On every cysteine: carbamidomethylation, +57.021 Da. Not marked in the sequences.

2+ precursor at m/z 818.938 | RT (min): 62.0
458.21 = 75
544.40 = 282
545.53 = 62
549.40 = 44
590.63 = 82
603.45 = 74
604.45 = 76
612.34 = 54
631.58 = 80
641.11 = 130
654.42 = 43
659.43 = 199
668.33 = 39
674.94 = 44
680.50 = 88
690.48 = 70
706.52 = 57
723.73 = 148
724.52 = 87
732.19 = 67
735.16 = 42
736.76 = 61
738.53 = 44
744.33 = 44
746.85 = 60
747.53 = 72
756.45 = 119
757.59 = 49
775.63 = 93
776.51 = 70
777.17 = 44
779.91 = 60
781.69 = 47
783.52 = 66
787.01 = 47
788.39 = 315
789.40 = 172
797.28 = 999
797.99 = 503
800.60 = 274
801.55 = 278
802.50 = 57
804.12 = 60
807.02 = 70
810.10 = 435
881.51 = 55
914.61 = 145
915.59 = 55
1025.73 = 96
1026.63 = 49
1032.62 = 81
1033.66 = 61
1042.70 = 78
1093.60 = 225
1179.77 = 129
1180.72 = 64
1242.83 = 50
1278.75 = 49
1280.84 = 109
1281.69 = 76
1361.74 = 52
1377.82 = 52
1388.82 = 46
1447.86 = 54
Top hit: [Carbamyl]-TLVTHQTGPDGQVIK, probability 85%; else none of these, probability 15%
Molecular formula: C70H117N21O24
Calculated monoisotopic mass: 1635.8580 Da
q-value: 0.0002
Source protein: Succinate--CoA ligase [ADP-forming] subunit beta (sucC, P80886)
Location: 80-94
Order not shown by the fragments: T1-L2, T7-G8, G11-Q12, I14-K15
Explained peaks:
| m/z | ion |
|---|---|
| 544.40 | y5 |
| 659.43 | y6 |
| 756.45 | y7 |
| 914.61 | y9 |
| 1042.70 | y10 |
| 1179.77 | y11 |
| 590.63 | y11 2+ |
| 1280.84 | y12 |
| 641.11 | y12 2+ |
| 690.48 | y13 2+ |
| 881.51 | b8 |
| 1093.60 | b10 |
| 1278.75 | b12 |
| 1377.82 | b13 |
| 738.53 | y7-H2O |
| 1361.74 | y13-H2O |
| 706.52 | b6-NH3 |
| 810.10 | precursor-H2O 2+ |
| 545.53 | y5 iso1 |
| 757.59 | y7 iso1 |
| 915.59 | y9 iso1 |
| 1180.72 | y11 iso1 |
| 1281.69 | y12 iso1 |

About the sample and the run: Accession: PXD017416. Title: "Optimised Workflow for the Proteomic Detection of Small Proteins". The sample material stems from Bacillus subtilis subsp. subtilis str. 168. Sample conditions: strain: 168 trp+; material: cells; extract: Lys-C digest; method: LTQ Orbitrap Elite, CID. Fragmentation method: CID. Fragment m/z values are accurate only to about 0.5.